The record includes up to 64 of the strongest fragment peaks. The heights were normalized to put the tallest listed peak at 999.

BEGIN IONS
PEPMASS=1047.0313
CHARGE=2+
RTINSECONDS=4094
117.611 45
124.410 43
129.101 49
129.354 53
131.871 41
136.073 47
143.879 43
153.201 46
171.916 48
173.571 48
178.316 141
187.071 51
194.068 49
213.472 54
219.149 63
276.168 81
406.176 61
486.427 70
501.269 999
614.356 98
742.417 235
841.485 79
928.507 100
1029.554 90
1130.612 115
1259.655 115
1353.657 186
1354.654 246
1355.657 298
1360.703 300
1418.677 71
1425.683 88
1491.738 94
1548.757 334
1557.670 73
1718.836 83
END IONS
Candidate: VFQGLGMTETTSVGAIPAADK
Estimated confidence: 0.99
Modifications: none
Calculated mass: 2092.0511 Da
Order taken from the database: V1-Q3, G4-L5, G14-A15, P17-K21
Peak identities:
* 187.071 = internal AD
* 219.149 = a2
* 501.269 = y5
* 614.356 = y6
* 742.417 = y8
* 841.485 = y9
* 928.507 = y10
* 1029.554 = y11
* 1130.612 = y12
* 1259.655 = y13
* 1360.703 = y14
* 1491.738 = y15
* 1548.757 = y16
* 1718.836 = y18

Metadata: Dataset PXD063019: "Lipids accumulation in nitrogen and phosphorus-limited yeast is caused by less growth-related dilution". Species listed for the study: Yarrowia lipolytica and Rhodotorula toruloides. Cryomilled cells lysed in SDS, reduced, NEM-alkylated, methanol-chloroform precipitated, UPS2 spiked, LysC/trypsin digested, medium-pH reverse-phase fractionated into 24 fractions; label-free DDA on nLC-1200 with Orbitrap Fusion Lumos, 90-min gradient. Sample conditions: strain: IFO0880; material: cells; method: label-free data-dependent acquisition, Orbitrap Fusion Lumos. Protein cleavage by trypsin. The fragments were produced by HCD.